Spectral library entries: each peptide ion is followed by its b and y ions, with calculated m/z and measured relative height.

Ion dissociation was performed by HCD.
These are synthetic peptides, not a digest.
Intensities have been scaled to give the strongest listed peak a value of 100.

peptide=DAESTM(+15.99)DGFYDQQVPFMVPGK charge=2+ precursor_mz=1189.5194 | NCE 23
(204.134 1) y2
(301.187 100) y3
(400.255 17) y4
(531.296 2) y5
(766.256 1) b7
(775.417 53) y7
(874.486 4) y8
(937.926 1) y16^2
(970.346 3) b9
(1031.966 3) y18^2
(1130.603 3) y10
(1133.409 1) b10
(1245.630 2) y11
(1408.693 2) y12
(1504.553 1) b13
(1603.622 8) b14
(1612.783 1) y14

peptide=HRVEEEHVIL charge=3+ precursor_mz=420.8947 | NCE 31
(132.102 8) y1
(245.186 9) y2
(294.167 3) b2
(326.164 2) b5^2
(390.685 20) b6^2
(459.215 100) b7^2
(508.749 4) b8^2
(522.278 3) b4
(651.321 9) b5
(780.363 87) b6
(917.422 12) b7

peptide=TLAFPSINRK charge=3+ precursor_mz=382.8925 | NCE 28
(147.113 4) y1
(215.139 29) b2
(286.176 2) b3
(309.190 3) y5^2
(357.716 100) y6^2
(417.257 4) y3
(431.251 11) y7^2
(466.769 10) y8^2
(523.311 3) y9^2
(530.341 5) y4
(617.373 16) y5
(714.426 39) y6

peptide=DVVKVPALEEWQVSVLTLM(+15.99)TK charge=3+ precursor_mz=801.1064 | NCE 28
(147.113 5) y1
(215.103 17) b2
(248.160 7) y2
(314.171 9) b3
(395.196 18) y3
(442.266 6) b4
(476.279 10) b9^2
(508.280 15) y4
(540.800 9) b10^2
(541.334 41) b5
(609.328 41) y5
(633.840 20) b11^2
(638.387 12) b6
(661.363 5) y11^2
(697.869 17) b12^2
(709.424 6) b7
(722.412 62) y6
(747.404 28) b13^2
(790.920 9) b14^2
(821.480 25) y7
(822.508 28) b8
(908.512 100) y8
(951.551 21) b9
(1007.581 62) y9
(1080.594 82) b10
(1094.108 5) y19^2
(1135.639 18) y10
(1266.673 14) b11
(1321.718 5) y11
(1394.731 7) b12

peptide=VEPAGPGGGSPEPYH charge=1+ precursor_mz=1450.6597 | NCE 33
(156.077 37) y1
(319.140 11) y2
(416.193 100) y3
(454.230 4) b5
(545.235 6) y4
(642.288 68) y5
(722.347 5) b9
(729.320 16) y6
(786.342 12) y7
(809.379 10) b10
(843.363 15) y8
(900.385 10) y9
(997.437 35) y10
(1035.474 10) b12
(1054.459 40) y11
(1125.496 8) y12
(1222.549 84) y13
(1295.590 3) b14
(1351.591 4) y14